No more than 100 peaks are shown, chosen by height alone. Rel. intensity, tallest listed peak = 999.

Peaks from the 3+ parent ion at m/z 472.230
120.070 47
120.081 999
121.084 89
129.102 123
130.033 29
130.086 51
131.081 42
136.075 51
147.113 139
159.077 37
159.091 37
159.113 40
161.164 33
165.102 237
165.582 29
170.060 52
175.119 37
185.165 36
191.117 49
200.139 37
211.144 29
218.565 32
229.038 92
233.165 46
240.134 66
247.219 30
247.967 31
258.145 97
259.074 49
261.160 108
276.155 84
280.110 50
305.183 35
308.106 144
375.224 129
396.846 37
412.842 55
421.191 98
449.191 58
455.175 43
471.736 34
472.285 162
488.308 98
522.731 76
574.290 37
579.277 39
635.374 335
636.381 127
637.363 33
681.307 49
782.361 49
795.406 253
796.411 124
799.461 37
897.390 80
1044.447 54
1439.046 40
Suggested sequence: ASVLFDTM(ox)QHHL
Probability correct: 95%
Formula: C62H95N17O19S
Matched intensity: 34%
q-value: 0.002
Order not shown by the fragments: A1-S2, M8-L12
Matched peaks: y5 681.307, y6 +T 782.361, y7 +D 897.390, y7(2+) 449.191, y8 +F 1044.447, y8(2+) 522.731, y9(2+) +L 579.277, b2 +AS 159.077, b3 +V 258.145, b3-18 240.134, a2 131.081, Imm-F 120.081, Imm-F 13C 121.084

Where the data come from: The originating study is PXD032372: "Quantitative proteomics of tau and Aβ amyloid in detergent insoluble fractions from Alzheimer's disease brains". Organism of origin: Homo sapiens. Experimental condition: material: frontal cortex; clinical group: Alzheimer's disease. The sample was digested using trypsin. Instrument and fragmentation method: Orbitrap Eclipse, HCD.